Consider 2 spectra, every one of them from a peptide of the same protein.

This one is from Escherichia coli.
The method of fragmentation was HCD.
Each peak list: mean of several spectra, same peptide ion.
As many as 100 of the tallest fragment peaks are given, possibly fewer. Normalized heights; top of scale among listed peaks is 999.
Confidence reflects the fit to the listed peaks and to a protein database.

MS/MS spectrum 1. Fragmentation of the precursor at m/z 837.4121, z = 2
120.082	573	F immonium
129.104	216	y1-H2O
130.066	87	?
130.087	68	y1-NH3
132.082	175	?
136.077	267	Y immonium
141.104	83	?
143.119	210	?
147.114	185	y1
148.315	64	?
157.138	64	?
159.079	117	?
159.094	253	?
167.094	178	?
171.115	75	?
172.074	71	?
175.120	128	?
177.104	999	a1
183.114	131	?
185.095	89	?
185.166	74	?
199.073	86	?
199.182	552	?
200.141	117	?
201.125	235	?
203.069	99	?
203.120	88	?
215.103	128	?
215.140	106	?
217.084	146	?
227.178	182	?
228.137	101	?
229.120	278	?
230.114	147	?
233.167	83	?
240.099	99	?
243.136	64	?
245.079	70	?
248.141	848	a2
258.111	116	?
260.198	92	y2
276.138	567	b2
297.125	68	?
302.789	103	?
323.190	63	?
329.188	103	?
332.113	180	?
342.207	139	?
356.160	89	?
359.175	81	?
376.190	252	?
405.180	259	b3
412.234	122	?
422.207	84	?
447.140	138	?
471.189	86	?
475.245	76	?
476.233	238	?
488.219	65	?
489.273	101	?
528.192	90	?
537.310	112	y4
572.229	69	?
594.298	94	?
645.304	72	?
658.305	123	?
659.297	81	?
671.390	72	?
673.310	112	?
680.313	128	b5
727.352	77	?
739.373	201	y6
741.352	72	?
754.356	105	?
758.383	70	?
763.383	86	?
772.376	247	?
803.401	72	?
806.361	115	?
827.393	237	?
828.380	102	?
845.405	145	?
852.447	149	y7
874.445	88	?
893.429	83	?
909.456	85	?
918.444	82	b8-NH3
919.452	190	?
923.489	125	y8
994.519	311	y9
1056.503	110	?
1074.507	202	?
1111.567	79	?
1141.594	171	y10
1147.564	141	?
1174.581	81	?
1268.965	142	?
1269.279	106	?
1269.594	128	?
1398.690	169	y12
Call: [Carbamidomethyl]-FAEQFAALSDNYLK, 0.99

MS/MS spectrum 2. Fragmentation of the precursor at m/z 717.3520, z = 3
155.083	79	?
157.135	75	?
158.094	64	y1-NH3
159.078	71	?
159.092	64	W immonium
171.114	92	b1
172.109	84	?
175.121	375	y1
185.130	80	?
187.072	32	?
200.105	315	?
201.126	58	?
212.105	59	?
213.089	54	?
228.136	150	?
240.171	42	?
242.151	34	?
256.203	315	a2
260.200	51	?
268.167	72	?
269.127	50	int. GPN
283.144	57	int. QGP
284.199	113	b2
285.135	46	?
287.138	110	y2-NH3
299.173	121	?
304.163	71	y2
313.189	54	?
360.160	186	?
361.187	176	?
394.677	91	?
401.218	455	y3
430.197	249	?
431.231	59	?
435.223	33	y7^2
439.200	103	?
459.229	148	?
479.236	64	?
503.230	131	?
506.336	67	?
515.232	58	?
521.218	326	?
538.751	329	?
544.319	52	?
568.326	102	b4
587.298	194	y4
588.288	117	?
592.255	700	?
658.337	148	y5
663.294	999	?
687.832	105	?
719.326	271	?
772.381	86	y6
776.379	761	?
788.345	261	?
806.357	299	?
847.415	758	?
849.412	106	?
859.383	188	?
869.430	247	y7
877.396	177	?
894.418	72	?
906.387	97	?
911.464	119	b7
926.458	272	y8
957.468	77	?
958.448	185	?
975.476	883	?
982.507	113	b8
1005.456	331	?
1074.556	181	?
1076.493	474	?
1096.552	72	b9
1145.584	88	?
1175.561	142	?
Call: [Carbamidomethyl]-LLFHLDDANQGPNAWPER, 0.95

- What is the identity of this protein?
  Phosphoenolpyruvate-dependent phosphotransferase system (ptsP, P37177).

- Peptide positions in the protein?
  FAEQFAALSDNYLK (279-292), LLFHLDDANQGPNAWPER (305-322).

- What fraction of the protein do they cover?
  The peptides cover 32 of the 748 residues, i.e. 4%.